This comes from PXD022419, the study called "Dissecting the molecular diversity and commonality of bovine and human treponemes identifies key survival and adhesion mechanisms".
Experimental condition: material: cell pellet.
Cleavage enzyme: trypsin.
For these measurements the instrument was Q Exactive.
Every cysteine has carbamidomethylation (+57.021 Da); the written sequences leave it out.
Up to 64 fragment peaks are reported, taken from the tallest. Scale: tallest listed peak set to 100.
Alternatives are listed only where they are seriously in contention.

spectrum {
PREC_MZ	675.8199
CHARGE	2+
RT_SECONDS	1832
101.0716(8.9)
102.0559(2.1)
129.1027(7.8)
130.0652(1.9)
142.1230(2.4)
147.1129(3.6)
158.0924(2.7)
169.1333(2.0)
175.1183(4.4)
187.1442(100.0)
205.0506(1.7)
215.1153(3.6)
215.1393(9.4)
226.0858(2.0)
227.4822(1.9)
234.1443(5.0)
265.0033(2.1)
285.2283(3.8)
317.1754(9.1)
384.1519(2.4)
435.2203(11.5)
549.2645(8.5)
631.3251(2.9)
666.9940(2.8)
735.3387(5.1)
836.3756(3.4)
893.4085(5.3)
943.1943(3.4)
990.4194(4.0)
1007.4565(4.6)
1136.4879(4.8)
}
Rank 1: TIENGTWNSNSK (0.99)
Mods: none
Formula: C56H87N17O22
Calculated mass: 1349.6212 Da
Matched intensity: 75%
Residues the ladder does not order: T1-I2, S9-N10
Interpreted peaks: 147.11 [y1], 234.14 [y2], 435.22 [y4], 549.26 [y5], 735.34 [y6], 836.38 [y7], 893.41 [y8], 1007.46 [y9], 1136.49 [y10], 215.14 [b2], 129.10 [y1-H2O], 990.42 [y9-NH3], 187.14 [a2], 102.06 [imm(E)]